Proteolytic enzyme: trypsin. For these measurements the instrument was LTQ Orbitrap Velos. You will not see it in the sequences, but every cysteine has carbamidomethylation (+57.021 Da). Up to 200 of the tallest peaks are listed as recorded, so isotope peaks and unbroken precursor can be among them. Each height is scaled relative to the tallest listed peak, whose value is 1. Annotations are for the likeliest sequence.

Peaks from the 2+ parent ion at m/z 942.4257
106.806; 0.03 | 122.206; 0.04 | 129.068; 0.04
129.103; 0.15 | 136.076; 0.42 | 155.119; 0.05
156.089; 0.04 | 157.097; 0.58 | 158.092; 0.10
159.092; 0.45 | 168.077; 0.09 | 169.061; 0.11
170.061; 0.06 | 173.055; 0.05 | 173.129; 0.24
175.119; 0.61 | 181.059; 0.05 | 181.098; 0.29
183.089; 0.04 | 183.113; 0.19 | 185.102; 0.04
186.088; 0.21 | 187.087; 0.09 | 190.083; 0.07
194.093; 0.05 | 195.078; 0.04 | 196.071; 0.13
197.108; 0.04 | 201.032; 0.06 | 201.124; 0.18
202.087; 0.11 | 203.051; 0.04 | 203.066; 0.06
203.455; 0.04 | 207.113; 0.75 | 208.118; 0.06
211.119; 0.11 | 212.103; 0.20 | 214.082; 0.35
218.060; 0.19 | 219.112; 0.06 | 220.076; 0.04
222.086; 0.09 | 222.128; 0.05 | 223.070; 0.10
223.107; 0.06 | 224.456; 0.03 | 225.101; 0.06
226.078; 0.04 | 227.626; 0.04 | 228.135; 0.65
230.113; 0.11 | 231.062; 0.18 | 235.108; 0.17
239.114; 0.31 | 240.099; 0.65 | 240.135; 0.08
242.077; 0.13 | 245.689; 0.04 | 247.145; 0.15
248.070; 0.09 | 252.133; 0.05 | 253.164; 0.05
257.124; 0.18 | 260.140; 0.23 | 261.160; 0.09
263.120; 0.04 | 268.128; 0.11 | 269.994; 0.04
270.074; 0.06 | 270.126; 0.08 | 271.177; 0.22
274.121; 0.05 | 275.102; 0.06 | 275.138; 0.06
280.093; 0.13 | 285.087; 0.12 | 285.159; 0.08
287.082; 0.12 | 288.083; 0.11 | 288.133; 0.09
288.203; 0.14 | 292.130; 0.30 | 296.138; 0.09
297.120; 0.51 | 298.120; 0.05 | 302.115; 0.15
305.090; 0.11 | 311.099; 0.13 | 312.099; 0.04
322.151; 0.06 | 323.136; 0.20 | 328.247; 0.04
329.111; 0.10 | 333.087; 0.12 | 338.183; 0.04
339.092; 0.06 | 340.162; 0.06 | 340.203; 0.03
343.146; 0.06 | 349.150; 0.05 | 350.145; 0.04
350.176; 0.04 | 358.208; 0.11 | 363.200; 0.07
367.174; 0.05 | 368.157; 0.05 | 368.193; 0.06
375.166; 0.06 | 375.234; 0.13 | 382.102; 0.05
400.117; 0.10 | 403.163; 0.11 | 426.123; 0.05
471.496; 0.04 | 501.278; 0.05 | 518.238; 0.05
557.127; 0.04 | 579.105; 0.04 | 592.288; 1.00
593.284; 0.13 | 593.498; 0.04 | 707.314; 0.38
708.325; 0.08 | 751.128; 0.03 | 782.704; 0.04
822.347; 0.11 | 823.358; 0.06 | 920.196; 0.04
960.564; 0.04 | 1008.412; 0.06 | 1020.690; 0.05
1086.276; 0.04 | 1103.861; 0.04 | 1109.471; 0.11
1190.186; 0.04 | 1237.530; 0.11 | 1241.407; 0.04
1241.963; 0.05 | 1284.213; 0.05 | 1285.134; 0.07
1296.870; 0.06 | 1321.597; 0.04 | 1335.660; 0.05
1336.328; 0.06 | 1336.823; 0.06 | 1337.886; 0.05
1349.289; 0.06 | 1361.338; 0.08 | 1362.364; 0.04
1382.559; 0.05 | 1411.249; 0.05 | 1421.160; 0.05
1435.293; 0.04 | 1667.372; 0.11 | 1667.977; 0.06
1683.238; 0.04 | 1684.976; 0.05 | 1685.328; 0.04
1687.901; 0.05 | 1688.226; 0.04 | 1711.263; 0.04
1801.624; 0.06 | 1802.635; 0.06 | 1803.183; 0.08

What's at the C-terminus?
R, that is, arginine.

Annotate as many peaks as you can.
[(175.119, "y1"), (288.203, "y2"), (375.234, "y3"), (592.288, "y5"), (707.314, "y6"), (822.347, "y7"), (1008.412, "y8"), (1109.471, "y9"), (1237.530, "y11"), (157.097, "b2"), (228.135, "b3"), (158.092, "y1-NH3"), (271.177, "y2-NH3"), (358.208, "y3-NH3"), (518.238, "y4-NH3"), (129.103, "a2"), (212.103, "int GAT-H2O"), (230.113, "int GAT"), (257.124, "int QGA"), (287.082, "int GCS-H2O"), (288.083, "int DDG"), (305.090, "int GCS"), (333.087, "int DGC"), (403.163, "int TWD"), (136.076, "imm(Y)"), (159.092, "imm(W)")]

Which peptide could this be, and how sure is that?
* GVAYQQGATWDDGCSLR (0.99)

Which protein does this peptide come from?
Uncharacterized protein (MGAL_10B052869, A0A8B6GX65), residues 2989 to 3005 (not unique: other genes encoding it, 1).

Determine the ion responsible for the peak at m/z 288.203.
The peak at m/z 288.203 belongs to y2, i.e. the last 2 residues (LR), charge 1+.

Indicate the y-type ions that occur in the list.
y1, y2, y3, y5, y6, y7, y8, y9 and y11.